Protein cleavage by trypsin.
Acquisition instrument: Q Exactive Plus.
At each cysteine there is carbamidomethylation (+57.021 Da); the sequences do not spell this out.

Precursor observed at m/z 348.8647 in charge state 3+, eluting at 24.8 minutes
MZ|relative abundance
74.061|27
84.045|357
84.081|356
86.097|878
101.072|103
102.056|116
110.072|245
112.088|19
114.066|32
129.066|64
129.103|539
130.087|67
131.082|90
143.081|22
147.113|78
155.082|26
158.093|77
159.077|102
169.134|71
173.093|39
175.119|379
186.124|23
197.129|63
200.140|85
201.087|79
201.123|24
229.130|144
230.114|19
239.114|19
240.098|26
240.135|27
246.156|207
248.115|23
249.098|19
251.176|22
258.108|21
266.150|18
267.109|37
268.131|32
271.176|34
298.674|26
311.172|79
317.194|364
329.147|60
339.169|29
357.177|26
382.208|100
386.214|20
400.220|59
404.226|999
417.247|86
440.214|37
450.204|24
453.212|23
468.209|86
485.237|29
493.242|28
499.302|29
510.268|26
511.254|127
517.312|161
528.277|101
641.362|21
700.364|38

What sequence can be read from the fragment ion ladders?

Precursor m/z 348.8647 at 3+ works out to 1043.572 Da neutral mass.

y ladder from the C-terminus, baseline water + proton = 19.018:
y1 175.119: +156.101 = R
y2 246.156: +71.037 = A
y3 317.194: +71.038 = A
y4 404.226: +87.032 = S
y5 517.312: +113.086 = L/I
Beyond the last y ion, up to the whole peptide (MH+): 527.27 = an unresolved gap

b ions read from the N-terminal end; the starting point is a proton (1.007):
b2 200.140: +199.133 = perhaps A + K (order unknown)
b3 271.176: +71.036 = A
b4 400.220: +129.044 = E
b5 528.277: +128.057 = Q
b6 641.362: +113.085 = L/I

What the steps support is [199.133]AEQLSAAR; they leave the rest open. Any L could be I.

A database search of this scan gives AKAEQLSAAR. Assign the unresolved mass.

AK weighs 199.132, for the gap of 199.133.
Calculated mass 1043.572 Da; observed 1043.572 Da.

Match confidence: confident
Fragment matches:
m/z 84.045: E-H2O immonium
m/z 84.081: K-NH3 immonium
m/z 86.097: L/I immonium
m/z 101.072: Q immonium
m/z 102.056: E immonium
m/z 112.088: R-NH3 immonium
m/z 131.082: internal-SA-CO
m/z 143.081: internal-AA
m/z 158.093: y1-NH3
m/z 159.077: internal-SA
m/z 173.093: internal-AE-CO
m/z 175.119: y1
m/z 200.140: b2
m/z 201.087: internal-AE
m/z 201.123: internal-LS
m/z 229.130: y2-NH3
m/z 230.114: internal-SAA
m/z 240.098: internal-EQ-H2O
m/z 246.156: y2
m/z 258.108: internal-EQ
m/z 271.176: b3
m/z 317.194: y3
m/z 329.147: internal-AEQ
m/z 382.208: b4-H2O
m/z 386.214: y4-H2O
m/z 400.220: b4
m/z 404.226: y4
m/z 499.302: y5-H2O
m/z 510.268: b5-H2O
m/z 511.254: b5-NH3
m/z 517.312: y5
m/z 528.277: b5
m/z 641.362: b6